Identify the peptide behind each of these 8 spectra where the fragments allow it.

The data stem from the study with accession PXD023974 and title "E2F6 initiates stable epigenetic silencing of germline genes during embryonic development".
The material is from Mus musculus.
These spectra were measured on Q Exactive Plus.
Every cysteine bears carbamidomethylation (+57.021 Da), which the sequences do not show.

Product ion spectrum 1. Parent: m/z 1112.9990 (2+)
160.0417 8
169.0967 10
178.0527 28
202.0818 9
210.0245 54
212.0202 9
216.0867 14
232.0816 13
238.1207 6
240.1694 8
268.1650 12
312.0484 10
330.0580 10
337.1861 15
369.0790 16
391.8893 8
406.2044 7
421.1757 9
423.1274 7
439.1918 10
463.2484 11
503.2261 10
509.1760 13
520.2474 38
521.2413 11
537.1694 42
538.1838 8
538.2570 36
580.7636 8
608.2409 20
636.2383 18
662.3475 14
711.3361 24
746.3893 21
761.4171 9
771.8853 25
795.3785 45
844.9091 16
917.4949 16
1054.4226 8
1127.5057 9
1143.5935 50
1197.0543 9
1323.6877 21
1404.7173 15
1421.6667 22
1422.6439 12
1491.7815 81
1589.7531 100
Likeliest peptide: no confident match
Neutral mass: 2223.983 Da

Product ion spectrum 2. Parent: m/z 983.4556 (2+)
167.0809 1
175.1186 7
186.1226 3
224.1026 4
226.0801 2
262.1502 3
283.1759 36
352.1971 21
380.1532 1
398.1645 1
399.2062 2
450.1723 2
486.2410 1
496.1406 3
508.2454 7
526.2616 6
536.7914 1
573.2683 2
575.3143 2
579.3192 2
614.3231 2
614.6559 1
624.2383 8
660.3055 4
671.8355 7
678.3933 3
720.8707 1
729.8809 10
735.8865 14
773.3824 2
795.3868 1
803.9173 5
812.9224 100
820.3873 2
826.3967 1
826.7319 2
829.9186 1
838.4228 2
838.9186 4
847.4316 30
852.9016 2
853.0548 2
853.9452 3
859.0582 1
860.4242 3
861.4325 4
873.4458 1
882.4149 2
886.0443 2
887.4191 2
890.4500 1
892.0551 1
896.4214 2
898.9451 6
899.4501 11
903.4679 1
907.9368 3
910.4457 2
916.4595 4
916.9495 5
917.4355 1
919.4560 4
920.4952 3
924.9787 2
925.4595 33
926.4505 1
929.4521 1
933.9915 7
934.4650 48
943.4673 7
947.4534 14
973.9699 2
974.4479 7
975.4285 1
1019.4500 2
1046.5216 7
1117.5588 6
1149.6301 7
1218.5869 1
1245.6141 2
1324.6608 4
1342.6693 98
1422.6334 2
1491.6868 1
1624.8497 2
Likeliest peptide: SSS[Phospho]PGKPQAVSSLSSSHSR
Probability: 0.95
Next best: nothing close
Matched intensity: 63%
Protein: AF4/FMR2 family member 4 (Aff4, Q9ESC8)
Location: 173-191
Neutral mass: 1964.897 Da
Fragment assignments: 175.12 [y1]; 186.12 [int GK]; 262.15 [y2]; 283.18 [int PGK]; 398.16 [b5-H3PO4]; 399.21 [y3]; 450.17 [int S[Phospho]PGK]; 486.24 [y4]; 496.14 [b5]; 526.26 [b6-H3PO4]; 573.27 [y5]; 579.32 [int PGKPQA]; 624.24 [b6]; 660.31 [y6]; 671.84 [y13^2]; 735.89 [y14^2]; 773.38 [y7]; 812.92 [y16^2]; 860.42 [y8]; 929.45 [y9-H2O]; 934.47 [precursor-H3PO4^2]; 947.45 [y9]; 974.45 [precursor-H2O^2]; 1019.45 [b10]; 1046.52 [y10]; 1117.56 [y11]; 1245.61 [y12]; 1324.66 [y13-H2O]; 1342.67 [y13]; 1624.85 [y16]

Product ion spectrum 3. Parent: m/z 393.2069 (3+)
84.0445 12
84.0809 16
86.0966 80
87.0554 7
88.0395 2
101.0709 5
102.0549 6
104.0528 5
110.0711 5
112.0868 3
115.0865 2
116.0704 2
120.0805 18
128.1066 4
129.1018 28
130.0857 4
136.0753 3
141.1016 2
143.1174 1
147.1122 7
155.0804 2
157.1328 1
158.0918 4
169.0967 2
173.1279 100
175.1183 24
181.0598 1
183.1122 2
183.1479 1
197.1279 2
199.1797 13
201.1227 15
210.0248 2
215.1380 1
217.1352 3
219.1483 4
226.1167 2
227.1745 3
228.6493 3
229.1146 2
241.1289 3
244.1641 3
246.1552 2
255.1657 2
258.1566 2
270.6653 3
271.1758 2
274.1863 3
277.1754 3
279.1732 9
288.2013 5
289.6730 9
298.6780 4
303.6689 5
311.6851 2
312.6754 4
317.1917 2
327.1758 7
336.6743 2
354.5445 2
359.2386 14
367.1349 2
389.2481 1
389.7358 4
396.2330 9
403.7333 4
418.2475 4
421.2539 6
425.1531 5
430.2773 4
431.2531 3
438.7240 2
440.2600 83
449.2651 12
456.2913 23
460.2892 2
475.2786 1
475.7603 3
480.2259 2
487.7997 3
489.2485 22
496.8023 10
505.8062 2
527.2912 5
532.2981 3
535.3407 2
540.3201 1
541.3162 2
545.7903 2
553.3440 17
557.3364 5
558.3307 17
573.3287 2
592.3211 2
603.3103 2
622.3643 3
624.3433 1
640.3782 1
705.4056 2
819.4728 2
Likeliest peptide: SLTRS[Phospho]PPAIR
Probability: 0.99
Next best: nothing close
Matched intensity: 59%
Protein: Serine/arginine repetitive matrix protein 2 (Srrm2, Q8BTI8)
Location: 2019-2028
Neutral mass: 1176.599 Da
Fragment assignments: 86.10 [imm. L/I]; 112.09 [imm. R-NH3]; 141.10 [int PA-CO]; 158.09 [y1-NH3]; 169.10 [int PA]; 173.13 [a2]; 175.12 [y1]; 183.11 [b2-H2O]; 197.13 [int LT-H2O]; 201.12 [b2]; 215.14 [int LT]; 228.65 [y4^2]; 258.16 [int TR]; 271.18 [y2-NH3]; 277.18 [y5^2]; 288.20 [y2]; 311.69 [y6-H3PO4^2]; 312.68 [b6-H3PO4^2]; 359.24 [y3]; 389.74 [y7-H3PO4^2]; 425.15 [int TRS[Phospho]]; 438.72 [y7^2]; 440.26 [b4-H2O]; 456.29 [y4]; 489.25 [y8^2]; 496.80 [y9-H3PO4^2]; 527.29 [b5-H3PO4]; 545.79 [y9^2]; 553.34 [y5]; 622.36 [y6-H3PO4]; 624.34 [b6-H3PO4]

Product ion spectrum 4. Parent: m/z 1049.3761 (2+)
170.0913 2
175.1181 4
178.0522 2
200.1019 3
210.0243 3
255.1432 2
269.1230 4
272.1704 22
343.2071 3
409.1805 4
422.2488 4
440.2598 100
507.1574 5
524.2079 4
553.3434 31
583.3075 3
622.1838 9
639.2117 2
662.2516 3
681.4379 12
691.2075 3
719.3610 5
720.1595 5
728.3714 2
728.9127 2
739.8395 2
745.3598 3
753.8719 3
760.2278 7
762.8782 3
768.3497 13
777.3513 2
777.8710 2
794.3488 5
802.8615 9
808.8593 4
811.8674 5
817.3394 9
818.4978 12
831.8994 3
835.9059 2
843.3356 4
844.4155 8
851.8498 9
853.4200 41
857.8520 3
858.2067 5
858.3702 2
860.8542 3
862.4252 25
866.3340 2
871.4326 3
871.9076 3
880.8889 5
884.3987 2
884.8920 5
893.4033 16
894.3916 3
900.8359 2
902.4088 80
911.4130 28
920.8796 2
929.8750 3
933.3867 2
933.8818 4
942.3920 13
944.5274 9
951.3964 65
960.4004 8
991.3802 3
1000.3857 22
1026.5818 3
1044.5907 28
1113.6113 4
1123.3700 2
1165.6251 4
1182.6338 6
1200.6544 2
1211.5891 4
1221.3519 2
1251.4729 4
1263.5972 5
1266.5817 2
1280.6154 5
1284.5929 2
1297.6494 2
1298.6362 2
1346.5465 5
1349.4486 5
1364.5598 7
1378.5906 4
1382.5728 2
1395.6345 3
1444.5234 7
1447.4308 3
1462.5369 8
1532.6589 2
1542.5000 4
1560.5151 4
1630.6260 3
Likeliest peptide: AQS[Phospho]GT[Phospho]DS[Phospho]S[Phospho]PEHKIPAPR
Probability: 0.99
Next best: nothing close
Matched intensity: 37%
Protein: Serine/arginine repetitive matrix protein 2 (Srrm2, Q8BTI8)
Location: 1570-1586
Neutral mass: 2096.738 Da
Fragment assignments: 175.12 [y1]; 200.10 [b2]; 255.14 [y2-NH3]; 269.12 [b3-H3PO4]; 272.17 [y2]; 343.21 [y3]; 422.25 [y4-H2O]; 440.26 [y4]; 507.16 [b5-H3PO4]; 553.34 [y5]; 622.18 [b6-H3PO4]; 681.44 [y6]; 720.16 [b6]; 817.34 [y14-H3PO4^2]; 818.50 [y7]; 866.33 [y14^2]; 900.84 [y15-H3PO4^2]; 1000.39 [precursor-H3PO4^2]; 1026.58 [y9-H2O]; 1044.59 [y9]; 1113.61 [y10-H3PO4]; 1211.59 [y10]; 1280.62 [y11-H3PO4]; 1378.59 [y11]; 1395.63 [y12-H3PO4]; 1447.43 [b12-H3PO4]; 1560.52 [b13-H3PO4]

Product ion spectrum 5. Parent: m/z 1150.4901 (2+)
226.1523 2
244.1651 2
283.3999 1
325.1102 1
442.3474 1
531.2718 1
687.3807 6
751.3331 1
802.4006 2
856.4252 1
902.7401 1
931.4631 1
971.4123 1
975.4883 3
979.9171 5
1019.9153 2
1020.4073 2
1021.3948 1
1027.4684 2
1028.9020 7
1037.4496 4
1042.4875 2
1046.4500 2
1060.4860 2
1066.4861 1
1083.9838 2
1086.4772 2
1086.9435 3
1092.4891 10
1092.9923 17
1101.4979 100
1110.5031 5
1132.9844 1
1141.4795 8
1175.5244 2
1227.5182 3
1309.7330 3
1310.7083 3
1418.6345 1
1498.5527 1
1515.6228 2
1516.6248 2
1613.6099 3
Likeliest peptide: not identified
Neutral mass: 2298.966 Da

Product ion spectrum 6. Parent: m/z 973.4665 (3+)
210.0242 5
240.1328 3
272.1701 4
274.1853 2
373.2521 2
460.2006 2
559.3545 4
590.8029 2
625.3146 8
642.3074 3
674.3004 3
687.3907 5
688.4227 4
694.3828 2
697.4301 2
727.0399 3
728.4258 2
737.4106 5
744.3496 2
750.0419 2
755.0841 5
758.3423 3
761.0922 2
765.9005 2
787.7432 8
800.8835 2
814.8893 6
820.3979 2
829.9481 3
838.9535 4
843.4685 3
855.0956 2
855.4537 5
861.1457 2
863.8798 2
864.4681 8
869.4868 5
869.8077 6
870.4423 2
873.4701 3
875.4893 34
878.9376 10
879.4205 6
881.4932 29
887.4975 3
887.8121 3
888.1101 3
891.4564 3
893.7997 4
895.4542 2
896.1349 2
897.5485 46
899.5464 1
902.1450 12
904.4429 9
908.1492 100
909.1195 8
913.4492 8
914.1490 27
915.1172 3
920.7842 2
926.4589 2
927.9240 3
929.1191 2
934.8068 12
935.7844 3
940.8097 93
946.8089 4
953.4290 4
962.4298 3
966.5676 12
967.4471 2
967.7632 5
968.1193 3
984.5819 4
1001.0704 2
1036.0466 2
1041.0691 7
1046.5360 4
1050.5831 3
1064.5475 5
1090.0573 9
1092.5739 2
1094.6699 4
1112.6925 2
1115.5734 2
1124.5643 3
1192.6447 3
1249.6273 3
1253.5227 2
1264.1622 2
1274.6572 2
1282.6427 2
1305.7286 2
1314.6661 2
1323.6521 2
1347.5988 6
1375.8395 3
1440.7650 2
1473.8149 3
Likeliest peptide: ASVSDLS[Phospho]PRERS[Phospho]PALKS[Phospho]PLQSVVVR
Probability: 0.98
Next best: nothing close
Matched intensity: 38%
Protein: Thyroid hormone receptor-associated protein 3 (Thrap3, Q569Z6)
Location: 237-261
Neutral mass: 2917.378 Da
Fragment assignments: 240.13 [b3-H2O]; 274.19 [y2]; 373.25 [y3]; 460.20 [b5]; 559.35 [y5]; 590.80 [b11-H3PO4^2]; 642.31 [b7-H3PO4]; 674.30 [b12-H3PO4^2]; 688.42 [y13-H3PO4^2]; 737.41 [y13^2]; 758.34 [b14-H3PO4^2]; 814.89 [b15-H3PO4^2]; 863.88 [b15^2]; 878.94 [b16-H3PO4^2]; 895.45 [b9-H3PO4]; 897.55 [y8]; 920.78 [y23^3]; 927.92 [b16^2]; 940.81 [precursor-H3PO4^3]; 962.43 [b17-H3PO4^2]; 966.57 [y9-H3PO4]; 1041.07 [y18-H3PO4^2]; 1046.54 [y9-H2O]; 1064.55 [y9]; 1090.06 [y18^2]; 1094.67 [y10-H3PO4]; 1124.56 [y19-H3PO4^2]; 1192.64 [y10]; 1305.73 [y11]; 1323.65 [b24-H3PO4^2]; 1347.60 [b12-H3PO4]; 1375.84 [y13-H3PO4]; 1473.81 [y13]

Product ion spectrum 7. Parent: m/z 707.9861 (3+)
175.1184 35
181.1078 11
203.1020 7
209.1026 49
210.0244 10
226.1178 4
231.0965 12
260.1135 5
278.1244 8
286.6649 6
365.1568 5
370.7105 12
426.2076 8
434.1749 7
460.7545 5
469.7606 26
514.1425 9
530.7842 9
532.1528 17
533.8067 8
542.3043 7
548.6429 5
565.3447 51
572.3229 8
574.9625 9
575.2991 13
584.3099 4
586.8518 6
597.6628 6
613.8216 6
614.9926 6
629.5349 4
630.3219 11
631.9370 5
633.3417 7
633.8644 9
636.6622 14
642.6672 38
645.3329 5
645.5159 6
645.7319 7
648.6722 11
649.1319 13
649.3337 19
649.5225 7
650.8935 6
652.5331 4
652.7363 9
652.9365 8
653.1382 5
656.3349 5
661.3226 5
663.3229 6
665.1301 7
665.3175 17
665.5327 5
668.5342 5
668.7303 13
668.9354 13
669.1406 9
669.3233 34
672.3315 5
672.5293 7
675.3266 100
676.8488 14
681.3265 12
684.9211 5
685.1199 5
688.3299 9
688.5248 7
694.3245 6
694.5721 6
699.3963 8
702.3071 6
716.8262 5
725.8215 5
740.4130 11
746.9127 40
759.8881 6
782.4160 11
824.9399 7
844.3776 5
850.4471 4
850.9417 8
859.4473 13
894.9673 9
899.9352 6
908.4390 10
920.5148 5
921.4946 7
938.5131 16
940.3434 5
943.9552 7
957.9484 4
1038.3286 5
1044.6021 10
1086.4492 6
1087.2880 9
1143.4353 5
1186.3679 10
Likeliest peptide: HAS[Phospho]SS[Phospho]PESLKPTPAPGSRR
Probability: 0.80
Next best: HASS[Phospho]S[Phospho]PESLKPTPAPGSRR (0.15)
Protein: Serine/arginine repetitive matrix protein 2 (Srrm2, Q8BTI8)
Location: 431-449
Neutral mass: 2120.936 Da
Fragment assignments (best match): 175.12 [y1]; 181.11 [a2]; 209.10 [b2]; 226.12 [int APG]; 278.12 [b3-H3PO4]; 286.66 [y5^2]; 365.16 [b4-H3PO4]; 370.71 [y7^2]; 460.75 [y9-H2O^2]; 469.76 [y9^2]; 532.15 [b5-H3PO4]; 533.81 [y10^2]; 572.32 [y5]; 633.86 [y12^2]; 675.33 [precursor-H3PO4^3]; 702.31 [precursor-NH3^3]; 740.41 [y7]; 746.91 [y14^2]; 824.94 [y16-H3PO4^2]; 908.44 [y17-H3PO4^2]; 921.49 [y9-NH3]; 938.51 [y9]; 943.96 [y18-H3PO4^2]; 1038.33 [b9-H2O]; 1086.45 [b10-H3PO4]

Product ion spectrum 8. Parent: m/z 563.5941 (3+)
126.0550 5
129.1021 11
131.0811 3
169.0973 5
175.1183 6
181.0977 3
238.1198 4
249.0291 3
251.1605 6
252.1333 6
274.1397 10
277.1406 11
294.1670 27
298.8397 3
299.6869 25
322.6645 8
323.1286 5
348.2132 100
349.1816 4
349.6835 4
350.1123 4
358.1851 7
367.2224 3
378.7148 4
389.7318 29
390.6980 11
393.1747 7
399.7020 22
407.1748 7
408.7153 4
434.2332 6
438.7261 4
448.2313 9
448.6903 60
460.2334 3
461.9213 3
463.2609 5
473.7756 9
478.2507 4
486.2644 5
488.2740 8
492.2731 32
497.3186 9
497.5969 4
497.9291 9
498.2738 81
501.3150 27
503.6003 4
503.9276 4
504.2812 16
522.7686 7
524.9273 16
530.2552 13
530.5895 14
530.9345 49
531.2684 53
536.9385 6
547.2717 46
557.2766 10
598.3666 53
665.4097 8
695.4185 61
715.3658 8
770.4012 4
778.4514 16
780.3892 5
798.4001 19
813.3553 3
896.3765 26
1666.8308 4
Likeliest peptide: HRPSS[Phospho]PAT[Phospho]PPPKTR
Probability: 0.99
Next best: nothing close
Matched intensity: 63%
Protein: Serine/arginine repetitive matrix protein 1 (Srrm1, Q52KI8)
Location: 397-410
Neutral mass: 1687.760 Da
Fragment assignments: 169.10 [int PA]; 175.12 [y1]; 251.16 [y4^2]; 274.14 [b5-H3PO4^2]; 277.14 [b2-NH3]; 294.17 [b2]; 299.69 [y5^2]; 322.66 [b6-H3PO4^2]; 323.13 [b5^2]; 348.21 [y6^2]; 350.11 [int PAT[Phospho]]; 358.19 [b7-H3PO4^2]; 389.73 [y7-H3PO4^2]; 407.17 [b7^2]; 448.69 [b8-H3PO4^2]; 473.78 [y9-H3PO4^2]; 478.25 [b4]; 501.32 [y4]; 522.77 [y9^2]; 530.93 [precursor-H3PO4^3]; 531.27 [precursor-H3PO4^3+i]; 547.27 [b5-H3PO4]; 557.28 [y10-H3PO4^2]; 598.37 [y5]; 695.42 [y6]; 715.37 [b7-H3PO4]; 778.45 [y7-H3PO4]; 896.38 [b8-H3PO4]